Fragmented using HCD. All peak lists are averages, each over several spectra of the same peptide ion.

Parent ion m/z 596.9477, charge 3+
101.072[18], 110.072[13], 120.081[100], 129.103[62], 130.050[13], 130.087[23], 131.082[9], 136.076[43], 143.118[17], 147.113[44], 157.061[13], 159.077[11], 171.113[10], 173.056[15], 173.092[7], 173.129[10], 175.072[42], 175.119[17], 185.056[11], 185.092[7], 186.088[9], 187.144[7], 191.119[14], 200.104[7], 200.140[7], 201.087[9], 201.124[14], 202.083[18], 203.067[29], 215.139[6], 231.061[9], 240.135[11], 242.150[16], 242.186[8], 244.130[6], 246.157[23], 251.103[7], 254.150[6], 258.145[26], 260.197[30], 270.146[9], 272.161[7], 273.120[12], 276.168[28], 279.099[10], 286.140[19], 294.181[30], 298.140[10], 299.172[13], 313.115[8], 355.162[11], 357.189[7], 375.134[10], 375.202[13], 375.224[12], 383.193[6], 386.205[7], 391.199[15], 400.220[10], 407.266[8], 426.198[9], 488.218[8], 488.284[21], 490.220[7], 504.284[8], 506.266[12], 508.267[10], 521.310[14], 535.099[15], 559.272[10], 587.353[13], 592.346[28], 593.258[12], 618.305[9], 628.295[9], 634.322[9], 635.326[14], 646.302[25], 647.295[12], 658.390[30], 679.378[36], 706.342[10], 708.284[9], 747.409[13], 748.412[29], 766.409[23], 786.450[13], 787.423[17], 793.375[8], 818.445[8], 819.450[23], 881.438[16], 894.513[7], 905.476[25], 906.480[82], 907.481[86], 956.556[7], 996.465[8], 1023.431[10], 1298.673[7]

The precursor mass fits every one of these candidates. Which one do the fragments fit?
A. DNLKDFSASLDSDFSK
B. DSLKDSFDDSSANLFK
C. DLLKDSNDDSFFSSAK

Answer: B (DSLKDSFDDSSANLFK). Matched ions (b and y): 2 for A, 14 for B and 2 for C.

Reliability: 0.99
Explained peaks:
120.081  immonium F
129.103  y1-H2O
130.087  y1-NH3
147.113  y1
175.072  a2
185.056  b2-H2O
203.067  b2
273.120  int. SAN
276.168  y2-H2O
294.181  y2
298.140  b3-H2O
299.172  int. ANL
375.202  int. NLF
386.205  int. SANL
407.266  y3
490.220  y9-NH3 2+
504.284  y4-NH3
521.310  y4
559.272  b5
592.346  y5
618.305  a6
628.295  b6-H2O
646.302  b6
647.295  b6 M+1
679.378  y6
766.409  y7
793.375  b7
881.438  y8
996.465  y9
1023.431  b9